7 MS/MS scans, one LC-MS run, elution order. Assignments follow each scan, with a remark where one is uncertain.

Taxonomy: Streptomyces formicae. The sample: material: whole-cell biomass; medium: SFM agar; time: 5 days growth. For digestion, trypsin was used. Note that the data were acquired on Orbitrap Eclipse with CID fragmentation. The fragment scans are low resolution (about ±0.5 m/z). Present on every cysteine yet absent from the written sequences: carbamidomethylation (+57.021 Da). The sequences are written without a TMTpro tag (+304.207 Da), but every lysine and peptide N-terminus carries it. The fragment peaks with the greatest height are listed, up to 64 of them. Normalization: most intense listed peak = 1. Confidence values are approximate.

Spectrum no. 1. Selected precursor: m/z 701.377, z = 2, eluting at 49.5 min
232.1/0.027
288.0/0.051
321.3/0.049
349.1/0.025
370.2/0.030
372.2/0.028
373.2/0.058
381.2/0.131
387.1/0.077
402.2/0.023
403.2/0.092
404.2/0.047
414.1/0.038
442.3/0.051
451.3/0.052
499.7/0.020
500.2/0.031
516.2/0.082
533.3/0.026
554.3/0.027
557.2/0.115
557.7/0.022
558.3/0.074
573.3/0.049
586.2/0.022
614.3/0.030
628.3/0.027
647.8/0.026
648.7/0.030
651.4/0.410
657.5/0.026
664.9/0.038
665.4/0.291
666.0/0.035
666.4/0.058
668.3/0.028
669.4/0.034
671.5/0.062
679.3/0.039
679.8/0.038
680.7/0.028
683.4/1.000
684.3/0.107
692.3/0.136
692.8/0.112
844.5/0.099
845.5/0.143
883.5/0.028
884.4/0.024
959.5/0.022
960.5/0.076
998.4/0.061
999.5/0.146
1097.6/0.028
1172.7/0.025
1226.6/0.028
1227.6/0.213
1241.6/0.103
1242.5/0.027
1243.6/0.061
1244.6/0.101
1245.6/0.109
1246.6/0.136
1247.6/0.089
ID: HDAALADLDR selected as M+1, medium
Ion assignments: 387.1 (y7(2+)); 403.2 (y3); 442.3 (b1); 500.2 (y4-H2O); 557.2 (b2); 628.3 (b3); 671.5 (a4); 692.8 (precursor-NH3(2+)); 844.5 (y8); 883.5 (b6); 959.5 (y9); 998.4 (b7); 1226.6 (b9)

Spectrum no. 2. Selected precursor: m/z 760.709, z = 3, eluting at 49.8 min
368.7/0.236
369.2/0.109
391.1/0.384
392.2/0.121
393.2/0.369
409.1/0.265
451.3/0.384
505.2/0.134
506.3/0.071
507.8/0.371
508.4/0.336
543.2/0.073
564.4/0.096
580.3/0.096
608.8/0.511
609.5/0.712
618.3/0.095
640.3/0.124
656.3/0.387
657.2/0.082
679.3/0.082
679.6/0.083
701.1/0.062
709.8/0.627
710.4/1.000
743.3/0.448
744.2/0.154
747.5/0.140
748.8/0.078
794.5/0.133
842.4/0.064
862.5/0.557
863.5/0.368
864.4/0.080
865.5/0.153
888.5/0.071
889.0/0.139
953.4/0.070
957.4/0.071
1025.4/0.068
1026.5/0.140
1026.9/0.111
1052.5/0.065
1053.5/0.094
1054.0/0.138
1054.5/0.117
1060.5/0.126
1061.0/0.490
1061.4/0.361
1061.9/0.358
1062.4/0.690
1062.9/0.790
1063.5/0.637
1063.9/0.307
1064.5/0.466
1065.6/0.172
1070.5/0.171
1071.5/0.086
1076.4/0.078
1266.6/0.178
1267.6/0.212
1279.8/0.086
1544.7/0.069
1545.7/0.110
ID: AEIEN(deam)SDSDYDREK, high
Backbone bonds with an ion: 10 of 13
Ion assignments: 368.7 (y3(2+)); 451.3 (y1); 505.2 (b2); 507.8 (y5(2+)); 580.3 (y2); 608.8 (y7(2+)); 618.3 (b3); 709.8 (y9(2+)); 747.5 (b4); 862.5 (b5); 863.5 (b5 M+1); 888.5 (y12(2+)); 953.4 (y13(2+)); 1266.6 (b9); 1544.7 (b11)

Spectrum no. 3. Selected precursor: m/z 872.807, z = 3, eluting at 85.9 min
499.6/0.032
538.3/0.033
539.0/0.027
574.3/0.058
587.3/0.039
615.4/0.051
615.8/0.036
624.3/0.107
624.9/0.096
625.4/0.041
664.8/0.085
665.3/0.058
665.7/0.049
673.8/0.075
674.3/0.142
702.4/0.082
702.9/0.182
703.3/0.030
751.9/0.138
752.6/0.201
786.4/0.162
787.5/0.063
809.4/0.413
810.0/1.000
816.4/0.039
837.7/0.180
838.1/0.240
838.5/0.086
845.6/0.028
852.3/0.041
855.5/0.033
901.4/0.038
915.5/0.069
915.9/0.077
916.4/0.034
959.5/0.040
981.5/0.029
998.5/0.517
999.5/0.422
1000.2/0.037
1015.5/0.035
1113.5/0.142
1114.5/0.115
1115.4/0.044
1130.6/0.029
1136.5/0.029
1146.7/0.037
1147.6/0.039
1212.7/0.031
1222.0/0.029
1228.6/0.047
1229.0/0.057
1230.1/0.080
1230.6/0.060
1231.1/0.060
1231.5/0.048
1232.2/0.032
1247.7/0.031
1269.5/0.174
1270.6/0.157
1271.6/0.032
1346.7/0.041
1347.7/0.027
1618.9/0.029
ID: RPAWFLATVGVDPDAQGQGLGR selected as M+1, high
Backbone bonds with an ion: 10 of 21; Source protein: N-acetyltransferase domain-containing protein (KY5_6924, A0A291QK39); Protein positions: 119-140; Protein's organism: Streptomyces formicae
Ion assignments: 538.3 (b6(2+)); 587.3 (y6); 624.3 (b8(2+)); 664.8 (b9-H2O(2+)); 674.3 (b9(2+)); 702.9 (b10(2+)); 751.9 (b11(2+)); 786.4 (y8); 787.5 (y8 M+1); 809.4 (b12(2+)); 901.4 (y9); 915.5 (b14(2+)); 981.5 (y10-NH3); 998.5 (y10); 1113.5 (y11); 1114.5 (y11 M+1); 1146.7 (b7); 1212.7 (y12); 1230.6 (b8-NH3); 1247.7 (b8); 1269.5 (y13); 1270.6 (y13 M+1); 1346.7 (b9); 1347.7 (b9 M+1)

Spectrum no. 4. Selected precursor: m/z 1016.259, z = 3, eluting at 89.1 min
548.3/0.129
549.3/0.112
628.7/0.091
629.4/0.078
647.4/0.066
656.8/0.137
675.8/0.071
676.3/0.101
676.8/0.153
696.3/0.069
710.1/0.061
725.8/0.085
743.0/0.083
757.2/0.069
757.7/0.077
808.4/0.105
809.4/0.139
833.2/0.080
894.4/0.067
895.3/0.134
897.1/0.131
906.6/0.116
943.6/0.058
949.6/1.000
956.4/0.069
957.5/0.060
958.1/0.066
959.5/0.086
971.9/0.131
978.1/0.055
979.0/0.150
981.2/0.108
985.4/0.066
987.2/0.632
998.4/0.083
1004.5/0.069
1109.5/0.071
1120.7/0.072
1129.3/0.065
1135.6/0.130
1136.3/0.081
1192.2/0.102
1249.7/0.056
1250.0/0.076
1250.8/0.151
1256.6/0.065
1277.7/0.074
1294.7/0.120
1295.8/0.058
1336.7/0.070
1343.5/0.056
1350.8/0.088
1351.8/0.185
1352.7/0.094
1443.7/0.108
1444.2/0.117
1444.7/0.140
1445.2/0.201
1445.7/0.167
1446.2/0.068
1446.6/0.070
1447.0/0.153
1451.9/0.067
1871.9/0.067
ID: ATAFLFGDGAGAVIVGPSKEPK selected as M+2, fairly high
Backbone bonds with an ion: 7 of 21; Source protein: Beta-ketoacyl-[acyl-carrier-protein] synthase III (fabH, A0A291Q7T2); Protein positions: 162-183; Protein's organism: Streptomyces formicae
Ion assignments: 548.3 (y2 or b3); 647.4 (y6(2+)); 656.8 (b11(2+)); 675.8 (y7(2+)); 725.8 (y8(2+)); 808.4 (b5); 833.2 (y19(3+)); 895.3 (y12(2+)); 959.5 (y14(2+) or b18-H2O(2+)); 1350.8 (y7)

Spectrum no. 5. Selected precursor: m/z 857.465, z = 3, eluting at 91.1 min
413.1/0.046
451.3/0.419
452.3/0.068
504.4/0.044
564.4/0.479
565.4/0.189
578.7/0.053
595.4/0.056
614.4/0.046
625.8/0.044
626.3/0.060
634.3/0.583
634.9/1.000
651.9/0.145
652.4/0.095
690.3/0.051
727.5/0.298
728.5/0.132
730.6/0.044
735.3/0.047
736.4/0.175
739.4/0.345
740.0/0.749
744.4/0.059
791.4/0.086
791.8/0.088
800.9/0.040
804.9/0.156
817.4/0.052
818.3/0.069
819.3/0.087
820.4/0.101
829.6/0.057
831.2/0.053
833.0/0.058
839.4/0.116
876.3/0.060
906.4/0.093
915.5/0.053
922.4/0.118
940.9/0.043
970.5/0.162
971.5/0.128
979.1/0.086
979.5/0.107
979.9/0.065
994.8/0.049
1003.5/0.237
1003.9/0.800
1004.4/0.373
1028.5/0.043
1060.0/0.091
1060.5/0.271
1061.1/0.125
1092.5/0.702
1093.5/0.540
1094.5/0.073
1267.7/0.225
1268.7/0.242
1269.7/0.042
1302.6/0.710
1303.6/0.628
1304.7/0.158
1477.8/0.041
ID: QAWESGEPLPSLDQYLK selected as M+1, high
Backbone bonds with an ion: 11 of 16; Source protein: Terpene synthase (KY5_2230c, A0A291Q6S3); Protein positions: 177-193; Protein's organism: Streptomyces formicae
Ion assignments: 451.3 (y1); 452.3 (y1 M+1); 504.4 (b2); 564.4 (y2); 565.4 (y2 M+1); 595.4 (b8(2+)); 634.3 (y8(2+)); 651.9 (b9(2+)); 690.3 (b3); 727.5 (y3); 728.5 (y3 M+1); 730.6 (y10-H2O(2+)); 739.4 (y10(2+)); 791.4 (a4 or b12-H2O(2+)); 800.9 (b12(2+)); 819.3 (b4); 906.4 (b5); 922.4 (b14(2+)); 970.5 (y5); 971.5 (y5 M+1); 1003.9 (b15(2+)); 1060.0 (b16(2+)); 1092.5 (b7); 1093.5 (b7 M+1); 1267.7 (y8); 1302.6 (b9); 1303.6 (b9 M+1); 1477.8 (y10)

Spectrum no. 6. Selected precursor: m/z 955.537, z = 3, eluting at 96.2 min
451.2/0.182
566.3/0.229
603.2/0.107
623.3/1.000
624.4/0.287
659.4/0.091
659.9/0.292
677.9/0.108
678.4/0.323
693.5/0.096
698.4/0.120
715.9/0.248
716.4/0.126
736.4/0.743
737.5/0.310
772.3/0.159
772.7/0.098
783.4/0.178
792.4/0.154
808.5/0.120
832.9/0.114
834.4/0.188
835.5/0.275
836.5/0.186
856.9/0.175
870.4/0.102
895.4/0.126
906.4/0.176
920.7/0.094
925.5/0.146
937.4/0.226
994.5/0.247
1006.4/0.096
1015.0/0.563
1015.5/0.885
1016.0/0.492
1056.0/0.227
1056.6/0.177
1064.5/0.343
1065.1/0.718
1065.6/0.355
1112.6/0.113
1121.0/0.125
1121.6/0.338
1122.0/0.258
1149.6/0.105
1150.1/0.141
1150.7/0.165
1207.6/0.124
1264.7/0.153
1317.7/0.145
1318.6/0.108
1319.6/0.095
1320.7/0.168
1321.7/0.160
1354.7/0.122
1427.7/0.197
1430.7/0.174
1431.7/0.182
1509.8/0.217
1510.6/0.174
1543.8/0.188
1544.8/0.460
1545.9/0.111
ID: EADDTGTPLLLIGGGSN(deam)LVIGDK, low; or EADDTGTPLLLIGGGSNLVIGDK selected as M+1, very low
Source protein: UDP-N-acetylenolpyruvoylglucosamine reductase (murB, A0A291QDK7); Protein positions: 39-61; Protein's organism: Streptomyces formicae
Ion assignments for the leading candidate: 451.2 (y1); 566.3 (y2); 623.3 (y3); 624.4 (y3 M+1); 715.9 (b11(2+)); 736.4 (y4); 737.5 (y4 M+1); 772.3 (b12(2+)); 835.5 (y5); 994.5 (b7); 1015.0 (y18(2+)); 1056.0 (b19-H2O(2+)); 1065.1 (b19(2+)); 1112.6 (b20-H2O(2+)); 1121.6 (b20(2+)); 1150.1 (b21(2+)); 1150.7 (y8); 1264.7 (y10); 1317.7 (b10); 1318.6 (b10 M+1); 1430.7 (b11); 1431.7 (b11 M+1); 1543.8 (b12)

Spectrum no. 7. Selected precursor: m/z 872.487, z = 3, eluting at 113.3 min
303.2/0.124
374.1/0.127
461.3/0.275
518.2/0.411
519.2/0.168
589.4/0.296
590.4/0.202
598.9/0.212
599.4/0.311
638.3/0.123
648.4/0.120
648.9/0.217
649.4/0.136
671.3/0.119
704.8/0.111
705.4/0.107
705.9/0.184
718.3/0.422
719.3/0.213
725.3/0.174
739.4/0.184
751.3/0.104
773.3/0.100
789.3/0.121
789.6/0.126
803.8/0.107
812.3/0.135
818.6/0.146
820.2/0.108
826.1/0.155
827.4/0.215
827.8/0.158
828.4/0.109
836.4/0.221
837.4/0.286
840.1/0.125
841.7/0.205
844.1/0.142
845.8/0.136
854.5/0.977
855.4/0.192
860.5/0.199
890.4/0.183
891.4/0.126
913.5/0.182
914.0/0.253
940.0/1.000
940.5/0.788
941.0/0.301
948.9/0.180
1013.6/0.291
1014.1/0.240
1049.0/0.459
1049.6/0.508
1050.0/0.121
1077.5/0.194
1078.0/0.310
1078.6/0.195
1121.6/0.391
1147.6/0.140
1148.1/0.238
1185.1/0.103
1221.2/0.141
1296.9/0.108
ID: LVLADPLVAVLDEATAEAGSAGAR selected as M+2, fairly high
Backbone bonds with an ion: 9 of 23; Source protein: ABC transporter, transmembrane region:ABC transporter (KY5_7955c, A0A291QNA9); Protein positions: 534-557; Protein's organism: Streptomyces formicae
Ion assignments: 303.2 (y3); 374.1 (y4); 461.3 (y5); 518.2 (y6); 519.2 (y6 M+1); 589.4 (y7); 718.3 (y8); 719.3 (y8 M+1); 789.3 (y9); 890.4 (y10); 891.4 (y10 M+1); 913.5 (b6 or b15(2+)); 1049.0 (y22(2+))